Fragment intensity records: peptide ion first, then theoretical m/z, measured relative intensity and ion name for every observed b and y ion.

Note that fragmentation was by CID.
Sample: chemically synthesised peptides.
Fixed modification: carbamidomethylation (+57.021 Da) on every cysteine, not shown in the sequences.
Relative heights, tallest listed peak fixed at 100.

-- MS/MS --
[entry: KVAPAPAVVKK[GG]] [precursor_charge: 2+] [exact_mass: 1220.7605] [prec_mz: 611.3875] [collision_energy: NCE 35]
228.171 5 b2,
234.152 1 b5^2+,
261.156 24 y1,
299.208 19 b3,
329.716 2 y5^2+,
367.732 3 b8^2+,
378.242 16 y6^2+,
389.251 23 y2,
396.261 3 b4,
413.761 3 y7^2+,
462.287 20 y8^2+,
467.298 14 b5,
481.313 1 b10^2+,
488.319 21 y3,
497.806 43 y9^2+,
547.340 10 y10^2+,
564.350 6 b6,
587.388 11 y4,
635.388 6 b7,
658.425 5 y5,
734.456 18 b8,
755.477 54 y6,
826.515 11 y7,
833.524 15 b9,
923.567 100 y8,
961.619 33 b10,
994.604 47 y9,
1093.673 17 y10

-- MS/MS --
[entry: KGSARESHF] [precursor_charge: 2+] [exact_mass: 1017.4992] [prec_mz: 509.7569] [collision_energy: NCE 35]
303.145 2 y2,
373.683 1 y6^2+,
390.177 7 y3,
417.199 4 y7^2+,
427.217 100 b8^2+,
445.709 26 y8^2+,
500.294 4 b5,
629.337 9 b6,
675.321 1 y5,
716.369 2 b7,
833.390 2 y7,
890.411 17 y8

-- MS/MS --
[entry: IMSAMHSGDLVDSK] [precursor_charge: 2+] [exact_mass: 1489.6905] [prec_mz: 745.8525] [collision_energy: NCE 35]
234.145 25 y2,
245.132 4 b2,
332.164 6 b3,
349.172 18 y3,
403.201 7 b4,
448.240 7 y4,
479.235 10 y9^2+,
522.236 1 b10^2+,
534.241 5 b5,
544.756 5 y10^2+,
561.324 44 y5,
580.274 9 y11^2+,
623.790 71 y12^2+,
629.284 2 b12^2+,
671.300 32 b6,
672.800 6 b13^2+,
676.351 6 y6,
689.310 39 y13^2+,
733.373 25 y7,
758.332 9 b7,
815.354 3 b8,
820.405 66 y8,
930.381 41 b9,
957.464 90 y9,
1043.465 17 b10,
1088.504 31 y10,
1142.533 40 b11,
1159.541 9 y11,
1246.573 32 y12,
1257.560 100 b12,
1344.592 11 b13

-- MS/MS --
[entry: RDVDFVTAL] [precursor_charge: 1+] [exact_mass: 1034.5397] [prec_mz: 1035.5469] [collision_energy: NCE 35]
371.204 6 b3,
403.255 1 y4,
486.231 100 b4,
633.299 8 b5,
732.367 4 b6,
833.415 7 b7,
904.452 18 b8